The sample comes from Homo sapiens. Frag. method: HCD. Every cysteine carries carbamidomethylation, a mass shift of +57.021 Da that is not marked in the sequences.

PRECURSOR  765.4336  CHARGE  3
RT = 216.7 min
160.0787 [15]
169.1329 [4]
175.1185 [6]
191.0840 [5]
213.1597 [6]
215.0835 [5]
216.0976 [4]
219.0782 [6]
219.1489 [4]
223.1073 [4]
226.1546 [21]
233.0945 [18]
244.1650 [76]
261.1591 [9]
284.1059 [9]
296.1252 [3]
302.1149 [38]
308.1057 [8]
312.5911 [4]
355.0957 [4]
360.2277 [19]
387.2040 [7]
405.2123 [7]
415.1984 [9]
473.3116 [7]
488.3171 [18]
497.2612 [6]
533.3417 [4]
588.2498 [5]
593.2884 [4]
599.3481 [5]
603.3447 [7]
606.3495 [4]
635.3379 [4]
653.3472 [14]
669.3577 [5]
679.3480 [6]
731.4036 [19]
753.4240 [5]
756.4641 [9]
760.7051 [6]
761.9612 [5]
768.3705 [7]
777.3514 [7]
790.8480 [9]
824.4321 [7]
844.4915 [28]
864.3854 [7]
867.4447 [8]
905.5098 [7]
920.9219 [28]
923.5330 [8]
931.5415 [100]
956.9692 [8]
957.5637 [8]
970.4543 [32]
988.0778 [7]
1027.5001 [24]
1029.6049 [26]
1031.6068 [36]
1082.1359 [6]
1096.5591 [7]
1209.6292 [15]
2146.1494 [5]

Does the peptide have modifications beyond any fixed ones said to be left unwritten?
Modifications to report: none.

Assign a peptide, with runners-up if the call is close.
MTSIPERPAQLLLLQDSLLR
Chance of being right: 99%

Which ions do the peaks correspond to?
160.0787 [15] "?"
169.1329 [4] "?"
175.1185 [6] "y1"
191.0840 [5] "?"
213.1597 [6] "?"
215.0835 [5] "b2-H2O"
216.0976 [4] "?"
219.0782 [6] "?"
219.1489 [4] "?"
223.1073 [4] "?"
226.1546 [21] "?"
233.0945 [18] "b2"
244.1650 [76] "?"
261.1591 [9] "?"
284.1059 [9] "?"
296.1252 [3] "?"
302.1149 [38] "b3-H2O"
308.1057 [8] "?"
312.5911 [4] "?"
355.0957 [4] "?"
360.2277 [19] "?"
387.2040 [7] "?"
405.2123 [7] "?"
415.1984 [9] "b4-H2O"
473.3116 [7] "?"
488.3171 [18] "y4"
497.2612 [6] "?"
533.3417 [4] "?"
588.2498 [5] "?"
593.2884 [4] "?"
599.3481 [5] "?"
603.3447 [7] "y5"
606.3495 [4] "?"
635.3379 [4] "?"
653.3472 [14] "?"
669.3577 [5] "b12^2"
679.3480 [6] "internal-PERPAQ"
731.4036 [19] "y6"
753.4240 [5] "?"
756.4641 [9] "?"
760.7051 [6] "?"
761.9612 [5] "?"
768.3705 [7] "?"
777.3514 [7] "?"
790.8480 [9] "?"
824.4321 [7] "?"
844.4915 [28] "y7"
864.3854 [7] "?"
867.4447 [8] "?"
905.5098 [7] "?"
920.9219 [28] "?"
923.5330 [8] "?"
931.5415 [100] "y16^2"
956.9692 [8] "?"
957.5637 [8] "y8"
970.4543 [32] "?"
988.0778 [7] "y17^2"
1027.5001 [24] "?"
1029.6049 [26] "?"
1031.6068 [36] "y18^2"
1082.1359 [6] "y19^2"
1096.5591 [7] "?"
1209.6292 [15] "?"
2146.1494 [5] "?"

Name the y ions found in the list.
y1, y4, y5, y6, y7, y8, y16, y17, y18 and y19.

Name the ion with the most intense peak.
The m/z 931.5415 peak is y16^2, meaning the last 16 residues (PERPAQLLLLQDSLLR), charge 2+.